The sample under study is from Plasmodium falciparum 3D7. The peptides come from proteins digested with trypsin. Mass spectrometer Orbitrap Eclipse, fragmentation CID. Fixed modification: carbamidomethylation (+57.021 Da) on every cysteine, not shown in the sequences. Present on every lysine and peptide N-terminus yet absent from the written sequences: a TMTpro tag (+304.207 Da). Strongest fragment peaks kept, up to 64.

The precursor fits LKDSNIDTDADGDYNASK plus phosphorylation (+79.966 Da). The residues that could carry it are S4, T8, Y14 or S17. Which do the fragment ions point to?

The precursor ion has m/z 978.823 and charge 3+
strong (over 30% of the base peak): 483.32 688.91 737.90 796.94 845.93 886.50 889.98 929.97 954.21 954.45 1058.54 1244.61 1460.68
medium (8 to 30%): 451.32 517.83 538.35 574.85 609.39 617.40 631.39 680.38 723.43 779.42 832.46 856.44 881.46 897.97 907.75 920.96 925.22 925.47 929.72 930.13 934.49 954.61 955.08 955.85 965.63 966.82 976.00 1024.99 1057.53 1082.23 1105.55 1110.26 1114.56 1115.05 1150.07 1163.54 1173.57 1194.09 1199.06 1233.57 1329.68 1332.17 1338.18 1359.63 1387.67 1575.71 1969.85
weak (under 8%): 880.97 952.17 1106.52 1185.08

The ion evidence from b6²⁺ at 680.38, b7²⁺ at 737.90 and y11 at 1460.68 matches a modified S4 and not a modification on T8. The modification must be on S4, not on Y14, to fit y5 at 886.50, y7 at 1058.54 and y9 at 1244.61. ion(s): y5 at 886.50, y7 at 1058.54 and y9 at 1244.61 | fits: S4 | does not fit: S17. The position is S4, as in LKDS[Phospho]NIDTDADGDYNASK.

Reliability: confident
Assignments:
ion	m/z
y1	451.32
y2	538.35
y3	609.39
y4	723.43
y5	886.50
y7	1058.54
y8	1173.57
y9	1244.61
y10	1359.63
y11	1460.68
y12	1575.71
y15	1969.85
b3	965.63
b3²⁺	483.32
b6²⁺	680.38
b7²⁺	737.90
b9²⁺	845.93
b10²⁺	881.46
b13²⁺	1024.99
b14²⁺	1106.52
b15²⁺	1163.54
b16²⁺	1199.06
b4-H3PO4²⁺	517.83
b5-H3PO4²⁺	574.85
b6-H3PO4²⁺	631.39
b7-H3PO4²⁺	688.91
b8-H2O²⁺	779.42
b9-H3PO4²⁺	796.94
b10-H3PO4²⁺	832.46
b11-H3PO4²⁺	889.98
b11-H2O²⁺	929.97
b13-H3PO4²⁺	976.00
b14-H3PO4²⁺	1057.53
b15-H3PO4²⁺	1114.56
b16-H3PO4²⁺	1150.07
b17-H2O²⁺	1233.57
b15-H3PO4²⁺+i	1115.05